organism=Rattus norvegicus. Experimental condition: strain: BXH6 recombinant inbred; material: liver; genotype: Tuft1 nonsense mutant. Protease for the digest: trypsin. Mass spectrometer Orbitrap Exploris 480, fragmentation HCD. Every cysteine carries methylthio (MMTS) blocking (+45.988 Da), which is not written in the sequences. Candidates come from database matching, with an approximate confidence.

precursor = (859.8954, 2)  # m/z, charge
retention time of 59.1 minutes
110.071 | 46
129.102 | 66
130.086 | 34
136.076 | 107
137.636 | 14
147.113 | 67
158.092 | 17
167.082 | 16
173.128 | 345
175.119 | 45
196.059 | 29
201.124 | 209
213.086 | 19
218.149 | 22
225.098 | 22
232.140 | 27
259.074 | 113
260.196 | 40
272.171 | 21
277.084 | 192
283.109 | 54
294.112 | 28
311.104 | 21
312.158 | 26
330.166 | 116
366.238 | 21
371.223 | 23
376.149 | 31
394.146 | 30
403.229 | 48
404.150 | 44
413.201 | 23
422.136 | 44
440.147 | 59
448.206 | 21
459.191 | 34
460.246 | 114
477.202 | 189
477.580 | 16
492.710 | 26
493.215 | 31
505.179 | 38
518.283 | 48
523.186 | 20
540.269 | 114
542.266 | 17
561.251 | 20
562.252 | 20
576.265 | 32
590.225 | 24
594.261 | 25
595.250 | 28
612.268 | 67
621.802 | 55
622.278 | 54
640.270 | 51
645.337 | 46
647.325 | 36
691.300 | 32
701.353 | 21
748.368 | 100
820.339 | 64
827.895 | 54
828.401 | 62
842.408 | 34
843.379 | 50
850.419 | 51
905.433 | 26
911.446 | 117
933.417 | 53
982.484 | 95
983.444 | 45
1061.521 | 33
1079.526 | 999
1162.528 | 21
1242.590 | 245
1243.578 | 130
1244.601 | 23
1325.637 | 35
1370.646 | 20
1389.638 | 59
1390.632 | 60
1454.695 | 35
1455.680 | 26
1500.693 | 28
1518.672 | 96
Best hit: TVEM[Oxidation]YPAYTEEELK
Chance of being right: 0.99
Runners-up: -
Chemical formula: C76H115N15O28S
Monoisotopic mass: 1717.7757 Da
Precursor error: +0.3 ppm
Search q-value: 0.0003
From protein: Nucleobindin-1 (Nucb1, Q63083)
Position in protein: 334-347
Taxon: Rattus norvegicus
Marked peaks: 147.113 is y1, 260.196 is y2, 518.283 is y4, 647.325 is y5, 748.368 is y6, 911.446 is y7, 982.484 is y8, 1079.526 is y9, 540.269 is y9++, 1242.590 is y10, 621.802 is y10++, 1389.638 is y11, 1518.672 is y12, 201.124 is b2, 330.166 is b3, 477.202 is b4, 640.270 is b5, 129.102 is y1-H2O, 130.086 is y1-NH3, 371.223 is y3-H2O, 1061.521 is y9-H2O, 312.158 is b3-H2O, 413.201 is b4-CH4SO, 459.191 is b4-H2O, 576.265 is b5-CH4SO, 173.128 is a2, 612.268 is a5, 827.895 is precursor-CH4SO++, 259.074 is int. EM[Oxidation]-H2O, 277.084 is int. EM[Oxidation], 283.109 is int. M[Oxidation]Y-CO, 311.104 is int. M[Oxidation]Y, 422.136 is int. EM[Oxidation]Y-H2O, 440.147 is int. EM[Oxidation]Y, 562.252 is int. PAYTE, 136.076 is imm. Y, 828.401 is precursor-CH4SO++ isotope, 1390.632 is y11 isotope